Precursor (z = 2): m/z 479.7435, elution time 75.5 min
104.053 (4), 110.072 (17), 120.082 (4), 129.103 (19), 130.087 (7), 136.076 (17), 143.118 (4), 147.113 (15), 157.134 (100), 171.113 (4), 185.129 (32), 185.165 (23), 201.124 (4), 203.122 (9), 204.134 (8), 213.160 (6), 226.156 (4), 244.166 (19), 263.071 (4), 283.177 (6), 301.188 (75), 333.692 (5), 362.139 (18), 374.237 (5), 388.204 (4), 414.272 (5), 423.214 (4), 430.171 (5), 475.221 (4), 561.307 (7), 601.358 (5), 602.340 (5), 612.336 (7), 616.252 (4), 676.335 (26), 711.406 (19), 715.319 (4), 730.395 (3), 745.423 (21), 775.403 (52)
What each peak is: 147.113: y1, 244.166: y2, 333.692: y5^2, 430.171: b3, 616.252: b4, 715.319: b5, 129.103: y1-18, 130.087: y1-17, 226.156: y2-18, 110.072: imm. H, 136.076: imm. Y
Interpretation: YEHWVPK
Posterior probability: 85%
Modified residues: none
Formula: C47H63N11O11
Error: +1.7 ppm
Intensity explained: 20%
Bonds covered: 5 of 6
Termini: one end was not made by the enzyme

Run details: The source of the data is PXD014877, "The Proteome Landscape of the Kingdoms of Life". Sample conditions: organism: Gallus gallus; fraction: high-pH fraction 7. Enzymatic digestion was performed using trypsin. The peptide ions were fragmented by HCD; the mass spectrometer was Q Exactive.